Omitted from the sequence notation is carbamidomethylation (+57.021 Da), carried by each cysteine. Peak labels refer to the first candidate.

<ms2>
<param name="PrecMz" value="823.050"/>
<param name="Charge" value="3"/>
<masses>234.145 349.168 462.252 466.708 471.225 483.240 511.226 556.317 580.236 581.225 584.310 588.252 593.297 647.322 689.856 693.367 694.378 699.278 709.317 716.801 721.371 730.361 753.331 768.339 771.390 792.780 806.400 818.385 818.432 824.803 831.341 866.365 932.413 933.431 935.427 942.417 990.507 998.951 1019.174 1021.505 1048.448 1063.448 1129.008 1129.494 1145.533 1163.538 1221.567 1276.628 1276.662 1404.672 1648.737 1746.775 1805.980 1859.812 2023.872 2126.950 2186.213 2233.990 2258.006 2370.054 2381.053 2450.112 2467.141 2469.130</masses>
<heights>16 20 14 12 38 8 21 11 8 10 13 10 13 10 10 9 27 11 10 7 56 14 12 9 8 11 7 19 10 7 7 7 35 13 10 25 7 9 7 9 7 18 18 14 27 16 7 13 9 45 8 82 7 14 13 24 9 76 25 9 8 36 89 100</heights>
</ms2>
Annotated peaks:
y2 234.15
y3 349.17
y4 462.25
y8²⁺ 466.71
b4 471.23
a5 556.32
b5 584.31
y5 593.30
y18³⁺ 709.32
b6 721.37
y6 730.36
b7 818.43
y8 932.41
y16²⁺ 942.42
y17²⁺ 998.95
y9 1063.45
y19²⁺ 1129.01
b10-H2O 1145.53
b10 1163.54
b11 1276.63
b12 1404.67
y15 1746.78
b19 2233.99
y20 2370.05
precursor 2467.14
Shortlist:
- PIMELHPEDTLQMDSHMLDSK (0.99)
Formula: C104H167N27O36S3 | Matched intensity: 56% | Bond coverage: 16 of 20 | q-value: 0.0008 | From protein: Leucine carboxyl methyltransferase 1 (Lcmt1, A2RTH5) | Residues: 141-161 | Protein's organism: Mus musculus | Residues the ladder does not order: E8-T10, D14-S15, S20-K21

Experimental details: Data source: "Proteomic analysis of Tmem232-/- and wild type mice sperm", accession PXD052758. Derived from Mus musculus. Sperm lysed in 8 M urea with protease inhibitors, sonicated, BCA-quantified, trypsin-digested, TMT-labelled; UPLC coupled to timsTOF Pro; MaxQuant search against UniProt mouse. Sample details: material: sperm from caudal epididymis; time: 8 weeks old; multiplexed genotypes: Tmem232 knockout and wild type. Proteins were digested with trypsin. Acquisition instrument: timsTOF Pro. The software merged each recognised isotope cluster into one peak at charge 1.